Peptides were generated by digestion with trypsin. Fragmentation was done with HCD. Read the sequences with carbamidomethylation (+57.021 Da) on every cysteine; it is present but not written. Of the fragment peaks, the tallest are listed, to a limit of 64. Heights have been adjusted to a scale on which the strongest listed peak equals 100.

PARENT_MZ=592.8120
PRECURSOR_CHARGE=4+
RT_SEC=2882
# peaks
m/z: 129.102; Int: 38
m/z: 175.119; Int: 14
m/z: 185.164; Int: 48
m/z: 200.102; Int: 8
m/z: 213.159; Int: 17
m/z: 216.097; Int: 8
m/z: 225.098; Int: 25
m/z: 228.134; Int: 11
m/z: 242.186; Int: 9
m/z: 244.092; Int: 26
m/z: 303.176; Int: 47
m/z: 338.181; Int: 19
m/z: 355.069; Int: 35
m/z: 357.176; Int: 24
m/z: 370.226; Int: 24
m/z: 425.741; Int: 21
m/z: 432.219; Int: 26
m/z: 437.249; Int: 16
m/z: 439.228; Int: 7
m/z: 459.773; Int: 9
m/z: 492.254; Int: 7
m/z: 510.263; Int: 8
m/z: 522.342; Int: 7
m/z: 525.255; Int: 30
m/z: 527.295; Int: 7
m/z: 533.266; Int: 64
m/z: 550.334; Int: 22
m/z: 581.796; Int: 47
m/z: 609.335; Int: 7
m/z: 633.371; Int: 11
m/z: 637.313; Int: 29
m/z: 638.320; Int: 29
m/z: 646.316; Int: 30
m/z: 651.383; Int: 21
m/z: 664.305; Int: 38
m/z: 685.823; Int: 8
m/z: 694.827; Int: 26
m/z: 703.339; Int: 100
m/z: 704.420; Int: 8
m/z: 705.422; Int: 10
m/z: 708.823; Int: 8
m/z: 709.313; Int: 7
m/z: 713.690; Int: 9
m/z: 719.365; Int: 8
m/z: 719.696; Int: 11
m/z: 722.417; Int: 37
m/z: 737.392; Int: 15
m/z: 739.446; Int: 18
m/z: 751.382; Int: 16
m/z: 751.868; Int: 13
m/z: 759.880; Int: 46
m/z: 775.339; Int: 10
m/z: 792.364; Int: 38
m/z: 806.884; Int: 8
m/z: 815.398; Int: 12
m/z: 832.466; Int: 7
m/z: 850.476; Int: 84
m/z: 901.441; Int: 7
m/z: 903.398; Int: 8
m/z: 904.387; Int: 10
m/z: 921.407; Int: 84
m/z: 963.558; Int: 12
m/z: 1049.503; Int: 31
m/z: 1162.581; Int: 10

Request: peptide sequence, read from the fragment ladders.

Taking the precursor at m/z 592.8120 with its charge of 4+, we get a neutral mass of 2367.219 Da.

Starting from water plus a proton (19.018), the y series reads from the C-terminus:
y1 175.119: +156.101 = R
y2 303.176: +128.057 = Q
y3 432.219: +129.043 = E
y4 533.266: +101.047 = T
y5 664.305: +131.039 = M
y6 792.364: +128.059 = Q
y7 921.407: +129.043 = E
y8 1049.503: +128.096 = K
y9 1162.581: +113.078 = L/I
From the end of the y ladder to the whole peptide (MH+): 1205.65 = residues not identified by this step

b series, read from the N-terminus, starting from a proton (1.007):
b2 213.159: +212.152 = perhaps L/I + V (order unknown)
b4 437.249: +224.090 = perhaps H + S (order unknown)
b5 550.334: +113.085 = L/I
b6 651.383: +101.049 = T
b7 722.417: +71.034 = A
b8 850.476: +128.059 = Q
b9 963.558: +113.082 = L/I

Between the cleavages of b 963.558 and y 1162.581, by the precursor mass: 243.09 = perhaps D + Q, or E + N, or G + W (order unknown)

That gives [212.152 Da][224.090 Da]LTAQL[243.09 Da]LKEQMTEQR; these steps do not settle the rest. L is written for L/I.

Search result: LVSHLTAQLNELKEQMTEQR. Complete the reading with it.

- LV: calculated 212.152, observed 212.152
- SH: calculated 224.091, observed 224.090
- NE: calculated 243.086, observed 243.09
Peptide mass: 2367.222 Da (calculated).

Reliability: secure, 99%
Matched peaks: 703.339 y(11)++, 850.476 b(8), 921.407 y(7), 533.266 y(4), 185.164 a(2), 581.796 y(9)++, 303.176 y(2), 759.880 y(12)++, 792.364 y(6), 664.305 y(5), 722.417 b(7), 1049.503 y(8), 646.316 y(10)++, 525.255 y(8)++, 637.313 y(10)-H2O++, 432.219 y(3), 694.827 y(11)-NH3++, 244.092 NE internal, 225.098 SH internal, 357.176 LNE internal, 550.334 b(5), 651.383 b(6), 425.741 b(8)++, 338.181 SHL internal, 213.159 b(2), 437.249 b(4), 175.119 y(1), 963.558 b(9), 815.398 y(13)-NH3++, 719.696 y(18)+++ 13C, 228.134 LN internal, 633.371 b(6)-H2O, 775.339 y(6)-NH3, 1162.581 y(9), 904.387 y(7)-NH3, 242.186 LK internal, 216.097 NE-CO internal, 200.102 AQ internal, 903.398 y(7)-H2O, 719.365 y(18)+++, 832.466 b(8)-H2O, 439.228 SHLT internal, 522.342 a(5), 901.441 y(15)-NH3++